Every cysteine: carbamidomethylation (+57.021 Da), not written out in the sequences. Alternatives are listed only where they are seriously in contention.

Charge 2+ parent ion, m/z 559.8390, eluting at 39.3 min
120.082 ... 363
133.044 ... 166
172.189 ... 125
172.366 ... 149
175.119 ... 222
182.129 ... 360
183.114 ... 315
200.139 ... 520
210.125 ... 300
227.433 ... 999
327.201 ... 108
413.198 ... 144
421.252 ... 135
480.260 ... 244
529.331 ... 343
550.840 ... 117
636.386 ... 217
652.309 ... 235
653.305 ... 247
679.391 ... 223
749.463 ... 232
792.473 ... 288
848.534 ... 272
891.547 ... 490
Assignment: QVVLSK(+43.01)FVR
Est. probability: 85%
Modifications: carbamylation on K6; Molecular formula: C51H87N15O13; Calculated mass: 1117.6608 Da; Precursor error: +2.4 ppm; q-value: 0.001; From protein: Nuclear pore complex protein Nup205 (NUP205, Q92621); Protein positions: 491-499
Fragment assignments: 175.119 is y1, 421.252 is y3, 679.391 is y5, 792.473 is y6, 891.547 is y7, 327.201 is b3, 210.125 is b2-H2O, 200.139 is a2, 550.840 is parent-H2O++, 120.082 is immonium F

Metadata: The sample material stems from Homo sapiens. HEK293T nuclei treated with DNase/RNase, washed with 2 M NaCl and 4% sarcosyl, ultracentrifuged to an insoluble inclusion fraction; trypsin digestion; label-free LC-MS/MS. Sample conditions: strain: HEK293T; material: cells; genotype: nuclear polyG-EGFP overexpression; treatment: transfection with polyG-EGFP plasmid; time: 48 hours post transfection; extract: purified sarcosyl-insoluble inclusion fraction. Protease used: trypsin. The instrument was timsTOF Pro, and the fragmentation method was HCD.